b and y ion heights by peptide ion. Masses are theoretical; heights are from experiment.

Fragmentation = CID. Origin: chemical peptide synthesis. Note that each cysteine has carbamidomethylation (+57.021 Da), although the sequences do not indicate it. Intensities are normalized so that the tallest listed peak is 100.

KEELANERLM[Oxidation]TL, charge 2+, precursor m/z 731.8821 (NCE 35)
233.150[3%] = y2
258.145[20%] = b2
343.179[3%] = b6(2+)
380.185[3%] = y3
387.187[11%] = b3
446.731[2%] = y7(2+)
482.250[10%] = y8(2+)
493.269[3%] = y4
500.271[20%] = b4
542.293[9%] = b9(2+)
571.309[32%] = b5
603.313[6%] = y10(2+)
615.811[79%] = b10(2+)
649.370[49%] = y5
666.335[100%] = b11(2+)
685.352[5%] = b6
778.413[20%] = y6
814.394[19%] = b7
892.456[73%] = y7
963.493[72%] = y8
970.495[18%] = b8
1076.577[61%] = y9
1083.579[21%] = b9
1205.620[59%] = y10
1230.615[6%] = b10
1331.662[2%] = b11
1334.662[64%] = y11

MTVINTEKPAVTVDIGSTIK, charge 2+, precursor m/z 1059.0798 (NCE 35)
332.164[1%] = b3
361.245[1%] = y3
445.248[3%] = b4
448.277[2%] = y4
505.298[6%] = y5
543.287[3%] = b10(2+)
552.319[1%] = y11(2+)
559.291[6%] = b5
592.821[2%] = b11(2+)
618.382[26%] = y6
643.345[5%] = b12(2+)
660.339[3%] = b6
664.893[2%] = y13(2+)
692.879[1%] = b13(2+)
729.414[1%] = y14(2+)
733.409[7%] = y7
750.392[5%] = b14(2+)
779.938[3%] = y15(2+)
789.381[7%] = b7
806.934[2%] = b15(2+)
832.477[6%] = y8
835.445[3%] = b16(2+)
836.959[8%] = y16(2+)
878.961[2%] = b17(2+)
893.501[19%] = y17(2+)
917.476[5%] = b8
929.485[6%] = b18(2+)
933.525[17%] = y9
986.027[7%] = b19(2+)
993.560[3%] = y19(2+)
1014.529[7%] = b9
1032.594[15%] = y10
1085.566[2%] = b10
1103.631[4%] = y11
1184.634[6%] = b11
1200.683[100%] = y12
1285.682[2%] = b12
1328.778[26%] = y13
1384.750[2%] = b13
1457.821[11%] = y14
1499.777[23%] = b14
1558.869[11%] = y15
1612.861[3%] = b15
1669.883[2%] = b16
1672.912[8%] = y16
1756.915[1%] = b17
1885.064[4%] = y18
1971.047[1%] = b19

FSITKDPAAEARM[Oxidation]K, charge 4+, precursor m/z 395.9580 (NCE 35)
147.113[1%] = y1
174.434[1%] = y4(3+)
217.448[1%] = y5(3+)
235.108[10%] = b2
241.127[1%] = y6(3+)
261.147[13%] = y4(2+)
264.806[1%] = y7(3+)
289.171[1%] = b5(2+)
294.148[1%] = y2
297.157[16%] = y8(3+)
325.668[1%] = y5(2+)
335.499[6%] = y9(3+)
346.684[17%] = b6(2+)
361.187[4%] = y6(2+)
378.197[7%] = y10(3+)
396.705[1%] = y7(2+)
411.880[17%] = y11(3+)
429.895[2%] = b12(3+)
430.729[2%] = b8(2+)
445.232[33%] = y8(2+)
449.239[1%] = b4
449.575[100%] = y12(3+)
466.248[1%] = b9(2+)
478.585[70%] = y13(3+)
478.906[70%] = b13(3+)
502.745[8%] = y9(2+)
521.286[2%] = y4
530.769[2%] = b10(2+)
566.793[6%] = y10(2+)
577.334[1%] = b5
617.316[9%] = y11(2+)
644.338[1%] = b12(2+)
650.329[1%] = y5
692.361[2%] = b6
717.375[1%] = y13(2+)
717.856[1%] = b13(2+)
721.366[1%] = y6
789.414[1%] = b7
792.403[1%] = y7
860.451[1%] = b8
889.456[1%] = y8
931.488[1%] = b9

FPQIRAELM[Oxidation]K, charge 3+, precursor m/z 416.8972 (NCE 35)
147.113[1%] = y1
204.120[1%] = y3(2+)
245.128[7%] = b2
268.641[1%] = y4(2+)
294.148[1%] = y2
304.160[1%] = y5(2+)
321.690[2%] = b5(2+)
357.208[1%] = b6(2+)
373.187[1%] = b3
382.210[5%] = y6(2+)
407.232[4%] = y3
438.752[8%] = y7(2+)
478.272[3%] = b8(2+)
486.271[1%] = b4
502.781[50%] = y8(2+)
536.275[1%] = y4
551.308[100%] = y9(2+)
551.789[96%] = b9(2+)
607.312[2%] = y5
642.372[1%] = b5
713.409[1%] = b6
763.413[1%] = y6
842.452[1%] = b7
876.497[1%] = y7
955.536[1%] = b8
1101.609[1%] = y9

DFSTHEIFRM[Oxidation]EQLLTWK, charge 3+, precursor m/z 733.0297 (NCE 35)
263.103[3%] = b2
274.166[1%] = y4(2+)
294.624[3%] = b5(2+)
333.192[12%] = y2
350.135[6%] = b3
359.146[7%] = b6(2+)
434.240[11%] = y3
451.182[1%] = b4
459.258[9%] = y7(2+)
489.222[9%] = b8(2+)
547.324[17%] = y4
567.272[17%] = b9(2+)
588.241[18%] = b5
610.826[31%] = y9(2+)
640.790[14%] = b10(2+)
660.408[32%] = y5
684.361[32%] = y10(2+)
705.311[76%] = b11(2+)
769.341[29%] = b12(2+)
788.466[17%] = y6
805.424[24%] = y12(2+)
825.883[33%] = b13(2+)
830.368[30%] = b7
873.953[46%] = y13(2+)
882.425[40%] = b14(2+)
917.509[31%] = y7
924.477[72%] = y14(2+)
932.949[17%] = b15(2+)
967.993[100%] = y15(2+)
977.436[20%] = b8
1064.544[3%] = y8
1133.537[7%] = b9
1220.646[5%] = y9
1280.573[2%] = b10
1409.615[1%] = b11
1763.842[1%] = b14

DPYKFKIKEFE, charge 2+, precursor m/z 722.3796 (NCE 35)
213.087[1%] = b2
295.129[3%] = y2
326.160[3%] = b5(2+)
333.179[1%] = y5(2+)
376.150[5%] = b3
390.208[5%] = b6(2+)
397.226[2%] = y6(2+)
424.171[2%] = y3
504.245[4%] = b4
534.808[6%] = y8(2+)
552.266[4%] = y4
575.319[27%] = b9(2+)
616.340[5%] = y9(2+)
648.853[100%] = b10(2+)
651.314[9%] = b5
664.866[52%] = y10(2+)
665.350[52%] = y5
779.409[2%] = b6
793.445[2%] = y6
892.493[3%] = b7
940.514[7%] = y7
1020.588[2%] = b8
1068.609[3%] = y8
1149.630[3%] = b9
1231.672[1%] = y9
1296.699[3%] = b10

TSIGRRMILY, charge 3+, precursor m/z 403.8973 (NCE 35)
182.081[16%] = y1
189.087[7%] = b2
258.150[1%] = b5(2+)
295.165[3%] = y2
302.171[1%] = b3
336.201[1%] = b6(2+)
348.199[1%] = y5(2+)
359.193[1%] = b4
401.721[1%] = b7(2+)
408.249[1%] = y3
426.250[1%] = y6(2+)
454.760[9%] = y7(2+)
458.263[9%] = b8(2+)
511.302[64%] = y8(2+)
514.805[100%] = b9(2+)
515.294[100%] = b5
539.290[1%] = y4
554.818[37%] = y9(2+)
671.395[1%] = b6
695.391[1%] = y5

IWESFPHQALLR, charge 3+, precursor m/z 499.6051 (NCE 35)
175.119[2%] = y1
201.147[1%] = y3(2+)
288.203[1%] = y2
300.171[18%] = b2
369.224[3%] = y6(2+)
401.287[1%] = y3
417.751[10%] = y7(2+)
429.213[3%] = b3
449.216[1%] = b7(2+)
472.324[5%] = y4
491.285[9%] = y8(2+)
513.246[1%] = b8(2+)
516.245[1%] = b4
534.801[18%] = y9(2+)
548.764[1%] = b9(2+)
599.322[100%] = y10(2+)
600.383[15%] = y5
605.306[1%] = b10(2+)
661.848[1%] = b11(2+)
663.314[1%] = b5
692.362[34%] = y11(2+)
737.442[1%] = y6
760.366[1%] = b6
834.494[2%] = y7
897.425[1%] = b7
981.563[1%] = y8
1068.595[1%] = y9
1209.605[1%] = b10

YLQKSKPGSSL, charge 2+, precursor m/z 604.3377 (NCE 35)
219.134[2%] = y2
277.155[22%] = b2
306.166[1%] = y3
338.187[1%] = y7(2+)
363.187[1%] = y4
402.235[2%] = y8(2+)
405.213[25%] = b3
423.248[1%] = b7(2+)
451.758[1%] = b8(2+)
460.240[78%] = y5
466.264[22%] = y9(2+)
495.274[3%] = b9(2+)
522.806[31%] = y10(2+)
533.308[11%] = b4
538.790[12%] = b10(2+)
588.335[24%] = y6
620.340[11%] = b5
675.367[100%] = y7
748.435[27%] = b6
803.462[84%] = y8
845.488[1%] = b7
902.509[3%] = b8
931.521[30%] = y9
989.541[3%] = b9
1044.605[1%] = y10
1076.573[1%] = b10